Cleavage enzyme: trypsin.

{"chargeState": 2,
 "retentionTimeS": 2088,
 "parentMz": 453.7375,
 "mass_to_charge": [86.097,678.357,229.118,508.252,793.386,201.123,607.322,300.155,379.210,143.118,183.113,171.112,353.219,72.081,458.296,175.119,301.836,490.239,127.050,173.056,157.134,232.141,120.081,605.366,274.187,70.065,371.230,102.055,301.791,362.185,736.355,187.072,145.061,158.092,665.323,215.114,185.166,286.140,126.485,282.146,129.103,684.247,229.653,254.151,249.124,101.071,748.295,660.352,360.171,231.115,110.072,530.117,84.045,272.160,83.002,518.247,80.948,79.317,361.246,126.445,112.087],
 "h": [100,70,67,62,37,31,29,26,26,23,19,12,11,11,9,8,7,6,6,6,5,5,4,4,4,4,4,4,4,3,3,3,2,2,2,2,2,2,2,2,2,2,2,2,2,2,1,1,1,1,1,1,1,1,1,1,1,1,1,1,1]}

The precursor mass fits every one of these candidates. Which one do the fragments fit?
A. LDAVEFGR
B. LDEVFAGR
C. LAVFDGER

(A)

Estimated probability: 99%
Ions assigned: immonium L/I 86.10 | y6+ 678.36 | b2+ 229.12 | y4+ 508.25 | y7+ 793.39 | a2+ 201.12 | y5+ 607.32 | b3+ 300.16 | y3+ 379.21 | internal-AV-CO 143.12 | internal-AV 171.11 | immonium V 72.08 | y1+ 175.12 | y4-H2O+ 490.24 | y2+ 232.14 | immonium F 120.08 | immonium E 102.06 | y3-NH3+ 362.19 | internal-DA 187.07 | y1-NH3+ 158.09 | y2-NH3+ 215.11 | internal-DAV 286.14 | b3-H2O+ 282.15 | y6-H2O+ 660.35 | immonium E-H2O 84.05 | a3+ 272.16 | immonium R-NH3 112.09